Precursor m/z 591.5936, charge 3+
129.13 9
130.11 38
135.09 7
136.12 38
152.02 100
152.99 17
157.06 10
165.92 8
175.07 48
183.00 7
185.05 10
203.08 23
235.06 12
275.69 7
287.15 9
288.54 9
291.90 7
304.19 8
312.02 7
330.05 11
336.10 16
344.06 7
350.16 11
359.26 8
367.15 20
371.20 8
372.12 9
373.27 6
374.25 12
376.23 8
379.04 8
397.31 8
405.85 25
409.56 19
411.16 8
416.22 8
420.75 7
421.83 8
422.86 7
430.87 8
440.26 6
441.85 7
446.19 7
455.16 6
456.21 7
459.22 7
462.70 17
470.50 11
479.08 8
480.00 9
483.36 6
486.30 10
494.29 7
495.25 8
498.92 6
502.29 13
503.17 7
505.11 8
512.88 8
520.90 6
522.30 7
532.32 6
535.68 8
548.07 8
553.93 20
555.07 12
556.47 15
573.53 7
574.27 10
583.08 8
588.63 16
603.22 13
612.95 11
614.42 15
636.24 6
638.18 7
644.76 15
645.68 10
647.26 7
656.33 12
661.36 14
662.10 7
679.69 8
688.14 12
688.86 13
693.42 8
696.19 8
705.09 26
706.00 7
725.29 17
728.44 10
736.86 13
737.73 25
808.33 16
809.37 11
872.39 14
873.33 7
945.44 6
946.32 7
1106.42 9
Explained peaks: 175.07 is y1 +R, 379.04 is y3 +M(+15.99)G, 725.29 is y7, 872.39 is y8 +F, 505.11 is y9²⁺ +H, 1106.42 is y10 +P, 553.93 is y10²⁺, 737.73 is y13²⁺ +SLS(+79.97), 203.08 is b2 +TT, 647.26 is b12²⁺, 157.06 is y1-H2O, 185.05 is b2-H2O, 873.33 is y8 isotope
Best candidate: TTPSLS(+79.97)PHFSSATM(+15.99)GR 98%
Elemental formula: C71H114N21O28PS; Precursor error: -0.6 ppm; Explained intensity: 17%; Bond coverage: 9 of 15; Measured neutral mass: 1771.759 Da; Order not fixed by the main ion series: S4-S6, S10-A12, M14-G15

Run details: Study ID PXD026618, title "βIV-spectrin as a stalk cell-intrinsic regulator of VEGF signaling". organism=Mus musculus. Sample conditions: material: endothelial cells; extract: phosphopeptide enrichment, Fe-NTA. MS/MS acquired on Orbitrap Fusion Lumos. MS2 resolution: low (0.5 m/z tolerance).